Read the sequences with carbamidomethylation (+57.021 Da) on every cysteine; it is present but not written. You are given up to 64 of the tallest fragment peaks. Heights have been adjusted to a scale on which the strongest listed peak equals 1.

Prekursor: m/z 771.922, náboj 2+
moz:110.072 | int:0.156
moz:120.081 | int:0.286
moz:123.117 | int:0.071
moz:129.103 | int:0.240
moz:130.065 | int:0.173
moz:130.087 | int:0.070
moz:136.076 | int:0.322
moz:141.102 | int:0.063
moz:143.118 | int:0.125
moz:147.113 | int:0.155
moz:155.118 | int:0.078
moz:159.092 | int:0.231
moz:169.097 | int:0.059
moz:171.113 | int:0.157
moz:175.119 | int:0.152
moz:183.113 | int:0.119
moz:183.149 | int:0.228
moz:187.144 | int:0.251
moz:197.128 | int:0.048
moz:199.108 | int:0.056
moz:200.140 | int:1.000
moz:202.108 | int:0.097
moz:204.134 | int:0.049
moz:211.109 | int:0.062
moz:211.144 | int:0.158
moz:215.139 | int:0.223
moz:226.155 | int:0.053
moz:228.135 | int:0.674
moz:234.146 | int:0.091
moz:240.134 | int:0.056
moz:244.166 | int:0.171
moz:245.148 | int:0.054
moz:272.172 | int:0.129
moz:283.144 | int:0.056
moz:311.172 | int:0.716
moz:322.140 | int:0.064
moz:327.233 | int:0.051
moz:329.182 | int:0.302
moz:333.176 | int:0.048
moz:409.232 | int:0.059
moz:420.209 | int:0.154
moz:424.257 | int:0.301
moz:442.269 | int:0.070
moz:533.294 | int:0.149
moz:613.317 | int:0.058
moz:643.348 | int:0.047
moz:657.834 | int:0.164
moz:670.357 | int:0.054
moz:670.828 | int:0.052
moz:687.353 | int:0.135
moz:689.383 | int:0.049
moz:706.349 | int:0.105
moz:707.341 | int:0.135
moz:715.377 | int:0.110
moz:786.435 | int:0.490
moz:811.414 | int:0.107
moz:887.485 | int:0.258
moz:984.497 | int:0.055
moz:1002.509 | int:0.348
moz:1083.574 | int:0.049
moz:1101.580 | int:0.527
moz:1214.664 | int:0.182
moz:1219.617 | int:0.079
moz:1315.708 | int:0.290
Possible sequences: {"NITIVDTPGVLSGEK": "80%", "NITLVDTPGVLSGEK": "15%"}
The sequence fits with Ile and with Leu.
Fragment matches (best match):
moz:110.072 | int:0.156 | assignment:?
moz:120.081 | int:0.286 | assignment:?
moz:123.117 | int:0.071 | assignment:?
moz:129.103 | int:0.240 | assignment:y1-H2O
moz:130.065 | int:0.173 | assignment:?
moz:130.087 | int:0.070 | assignment:y1-NH3
moz:136.076 | int:0.322 | assignment:?
moz:141.102 | int:0.063 | assignment:?
moz:143.118 | int:0.125 | assignment:?
moz:147.113 | int:0.155 | assignment:y1
moz:155.118 | int:0.078 | assignment:?
moz:159.092 | int:0.231 | assignment:?
moz:169.097 | int:0.059 | assignment:?
moz:171.113 | int:0.157 | assignment:internal TP-CO
moz:175.119 | int:0.152 | assignment:?
moz:183.113 | int:0.119 | assignment:?
moz:183.149 | int:0.228 | assignment:?
moz:187.144 | int:0.251 | assignment:internal IT-CO
moz:197.128 | int:0.048 | assignment:internal IT-H2O
moz:199.108 | int:0.056 | assignment:internal TP
moz:200.140 | int:1.000 | assignment:a2
moz:202.108 | int:0.097 | assignment:?
moz:204.134 | int:0.049 | assignment:?
moz:211.109 | int:0.062 | assignment:b2-NH3
moz:211.144 | int:0.158 | assignment:?
moz:215.139 | int:0.223 | assignment:internal IT
moz:226.155 | int:0.053 | assignment:?
moz:228.135 | int:0.674 | assignment:b2
moz:234.146 | int:0.091 | assignment:?
moz:240.134 | int:0.056 | assignment:?
moz:244.166 | int:0.171 | assignment:?
moz:245.148 | int:0.054 | assignment:?
moz:272.172 | int:0.129 | assignment:?
moz:283.144 | int:0.056 | assignment:?
moz:311.172 | int:0.716 | assignment:b3-H2O
moz:322.140 | int:0.064 | assignment:?
moz:327.233 | int:0.051 | assignment:?
moz:329.182 | int:0.302 | assignment:b3
moz:333.176 | int:0.048 | assignment:y3
moz:409.232 | int:0.059 | assignment:?
moz:420.209 | int:0.154 | assignment:y4
moz:424.257 | int:0.301 | assignment:b4-H2O
moz:442.269 | int:0.070 | assignment:b4
moz:533.294 | int:0.149 | assignment:y5
moz:613.317 | int:0.058 | assignment:?
moz:643.348 | int:0.047 | assignment:?
moz:657.834 | int:0.164 | assignment:?
moz:670.357 | int:0.054 | assignment:?
moz:670.828 | int:0.052 | assignment:?
moz:687.353 | int:0.135 | assignment:?
moz:689.383 | int:0.049 | assignment:y7
moz:706.349 | int:0.105 | assignment:?
moz:707.341 | int:0.135 | assignment:?
moz:715.377 | int:0.110 | assignment:?
moz:786.435 | int:0.490 | assignment:y8
moz:811.414 | int:0.107 | assignment:?
moz:887.485 | int:0.258 | assignment:y9
moz:984.497 | int:0.055 | assignment:y10-H2O
moz:1002.509 | int:0.348 | assignment:y10
moz:1083.574 | int:0.049 | assignment:y11-H2O
moz:1101.580 | int:0.527 | assignment:y11
moz:1214.664 | int:0.182 | assignment:y12
moz:1219.617 | int:0.079 | assignment:?
moz:1315.708 | int:0.290 | assignment:y13

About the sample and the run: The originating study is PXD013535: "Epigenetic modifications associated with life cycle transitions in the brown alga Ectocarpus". The sample originates from Ectocarpus siliculosus. The digestion used trypsin. Mass spectrometer: Q Exactive HF-X. Fragmentation method: HCD.